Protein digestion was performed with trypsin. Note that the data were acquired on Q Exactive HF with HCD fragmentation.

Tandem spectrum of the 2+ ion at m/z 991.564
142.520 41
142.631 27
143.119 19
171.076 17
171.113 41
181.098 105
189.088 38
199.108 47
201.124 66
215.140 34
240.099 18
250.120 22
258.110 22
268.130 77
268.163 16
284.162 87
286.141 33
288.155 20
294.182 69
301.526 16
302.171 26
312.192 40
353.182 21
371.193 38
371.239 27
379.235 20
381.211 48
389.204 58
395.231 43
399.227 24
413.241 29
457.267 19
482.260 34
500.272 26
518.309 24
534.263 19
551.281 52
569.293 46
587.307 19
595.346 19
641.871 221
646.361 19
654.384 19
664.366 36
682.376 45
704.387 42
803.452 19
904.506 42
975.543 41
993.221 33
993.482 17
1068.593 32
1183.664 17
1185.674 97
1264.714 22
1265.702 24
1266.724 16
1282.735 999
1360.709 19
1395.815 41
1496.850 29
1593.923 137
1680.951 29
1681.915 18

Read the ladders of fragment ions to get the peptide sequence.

Precursor m/z 991.564, charge 2+, neutral mass 1981.113 Da.

y ladder from the C-terminus, baseline water + proton = 19.018:
y2 215.140: +196.122 = a mass that would fit P + V
y3 371.239: +156.099 = R
y4 518.309: +147.070 = F
y5 704.387: +186.078 = W
y6 803.452: +99.065 = V
y7 904.506: +101.054 = T
y8 975.543: +71.037 = A
y10 1185.674: +210.131 = a mass that would fit L/I + P
y11 1282.735: +97.061 = P
y12 1395.815: +113.080 = L/I
y13 1496.850: +101.035 = T
y14 1593.923: +97.073 = P
y15 1680.951: +87.028 = S
What is left from the last y ion to MH+: 301.17 = a gap (residues unknown)

In the b series, reading runs from the N-terminus and begins at a proton (1.007):
b2 189.088: +188.081 = a mass that would fit G + M, or S + T
b3 302.171: +113.083 = L/I
b4 389.204: +87.033 = S
b6 587.307: +198.103 = a mass that would fit P + T

Sequence with mass gaps: [188.081 Da]LSPTLP[210.131 Da]ATVWFR[196.122 Da]. I and L are not distinguished.

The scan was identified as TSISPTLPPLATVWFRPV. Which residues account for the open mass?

188.081: TS, 188.080 by calculation
210.131: PL, 210.137 by calculation
196.122: PV, 196.121 by calculation
The whole peptide comes to 1981.104 Da, against 1981.113 measured.

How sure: secure, 99%
Peak annotations: 1282.735 is y11, 641.871 is y11++, 1593.923 is y14, 181.098 is int. PT-H2O, 1185.674 is y10, 284.162 is b3-H2O, 268.130 is int. SPT-H2O, 294.182 is int. PTL-H2O, 201.124 is int. SI, 389.204 is b4, 199.108 is int. PT, 569.293 is b6-H2O, 682.376 is b7-H2O, 704.387 is y5, 904.506 is y7, 1395.815 is y12, 975.543 is y8, 171.113 is int. PT-CO, 312.192 is int. PTL, 189.088 is b2, 371.193 is b4-H2O, 215.140 is y2, 286.141 is int. SPT, 1496.850 is y13, 1680.951 is y15, 371.239 is y3, 302.171 is b3, 399.227 is int. ISPT, 1265.702 is y11-NH3, 518.309 is y4, 1264.714 is y11-H2O, 379.235 is int. PPLA, 288.155 is int. SIS, 587.307 is b6, 803.452 is y6, 171.076 is b2-H2O